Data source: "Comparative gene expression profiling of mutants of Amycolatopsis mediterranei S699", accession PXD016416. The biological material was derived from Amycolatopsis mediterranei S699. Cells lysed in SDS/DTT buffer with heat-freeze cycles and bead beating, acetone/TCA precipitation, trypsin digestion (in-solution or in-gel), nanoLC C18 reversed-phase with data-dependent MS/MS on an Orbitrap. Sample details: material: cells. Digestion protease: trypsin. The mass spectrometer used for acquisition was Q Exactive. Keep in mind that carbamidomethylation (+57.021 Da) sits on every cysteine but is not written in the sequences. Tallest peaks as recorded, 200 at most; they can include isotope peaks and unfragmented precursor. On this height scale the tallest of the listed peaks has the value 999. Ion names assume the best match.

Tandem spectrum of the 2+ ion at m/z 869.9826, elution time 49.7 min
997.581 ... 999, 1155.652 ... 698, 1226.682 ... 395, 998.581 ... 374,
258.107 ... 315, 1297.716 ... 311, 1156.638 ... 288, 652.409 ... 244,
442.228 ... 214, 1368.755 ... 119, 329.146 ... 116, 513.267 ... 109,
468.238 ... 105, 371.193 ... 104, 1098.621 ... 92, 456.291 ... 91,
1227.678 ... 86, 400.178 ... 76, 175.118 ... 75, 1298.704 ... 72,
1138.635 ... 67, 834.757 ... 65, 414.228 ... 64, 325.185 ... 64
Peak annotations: y1 175.118 | y4 456.291 | y6 652.409 | y9 997.581 | y10 1098.621 | y11 1155.652 | y12 1226.682 | y13 1297.716 | y14 1368.755 | b3 258.107 | b4 371.193 | b5 442.228 | b6 513.267 | y11-17 1138.635 | y9 iso1 998.581 | y12 iso1 1227.678
Putative IDs:
* ADALAAAGTPTFPVPLAR, confident, 99%
Error: +5.3 ppm
Backbone bonds with an ion: 10 of 17
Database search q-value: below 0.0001
Residues the ladder does not order: A1-A3, P10-F12, P13-V14, P15-A17